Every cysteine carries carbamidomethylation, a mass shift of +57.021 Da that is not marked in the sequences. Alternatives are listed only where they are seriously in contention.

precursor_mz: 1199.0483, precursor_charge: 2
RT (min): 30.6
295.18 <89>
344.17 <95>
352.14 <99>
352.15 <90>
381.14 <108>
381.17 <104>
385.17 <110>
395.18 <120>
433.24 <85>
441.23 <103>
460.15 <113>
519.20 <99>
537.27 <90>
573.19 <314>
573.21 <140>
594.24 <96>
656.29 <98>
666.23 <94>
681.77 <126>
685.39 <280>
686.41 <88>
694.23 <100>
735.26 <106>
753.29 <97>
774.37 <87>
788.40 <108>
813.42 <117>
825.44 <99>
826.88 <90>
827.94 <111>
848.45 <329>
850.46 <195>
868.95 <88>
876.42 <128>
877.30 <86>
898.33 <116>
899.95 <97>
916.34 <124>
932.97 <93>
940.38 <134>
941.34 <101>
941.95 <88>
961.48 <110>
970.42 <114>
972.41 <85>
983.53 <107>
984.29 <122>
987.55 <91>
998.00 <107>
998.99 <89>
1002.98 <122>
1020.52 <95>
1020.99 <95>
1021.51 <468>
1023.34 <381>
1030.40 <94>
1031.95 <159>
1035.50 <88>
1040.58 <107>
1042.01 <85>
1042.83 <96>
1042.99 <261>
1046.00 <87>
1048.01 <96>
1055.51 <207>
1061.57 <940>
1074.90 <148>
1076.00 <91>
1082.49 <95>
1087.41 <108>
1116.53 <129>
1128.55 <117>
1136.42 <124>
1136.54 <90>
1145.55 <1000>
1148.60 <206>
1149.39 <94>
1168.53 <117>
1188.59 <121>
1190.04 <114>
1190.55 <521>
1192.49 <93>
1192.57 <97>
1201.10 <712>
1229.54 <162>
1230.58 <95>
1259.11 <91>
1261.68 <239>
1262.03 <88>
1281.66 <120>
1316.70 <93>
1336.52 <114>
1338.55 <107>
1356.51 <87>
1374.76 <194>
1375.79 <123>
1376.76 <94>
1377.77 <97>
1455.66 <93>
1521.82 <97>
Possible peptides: {"STGKPTLYNVSLIM(+31.99)SDTGGTCY": "very low, 35%", "none of these": "medium, 65%"}
Precursor neutral mass: 2396.082 Da
Peak labels:
685.39	b(7)
848.45	b(8)
1023.34	y(9)
1061.57	b(10)
1136.42	y(10)
1148.60	b(11)
1190.04	precursor-H2O(2+)
1190.55	precursor-NH3(2+)
1261.68	b(12)
1336.52	y(12)
1374.76	b(13)

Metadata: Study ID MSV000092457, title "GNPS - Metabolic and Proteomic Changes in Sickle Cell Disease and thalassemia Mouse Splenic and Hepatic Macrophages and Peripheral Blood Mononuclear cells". The sample was taken from Mus musculus. Proteins were subjected to digestion with trypsin. Mass spectrometer used: timsTOF Pro 2.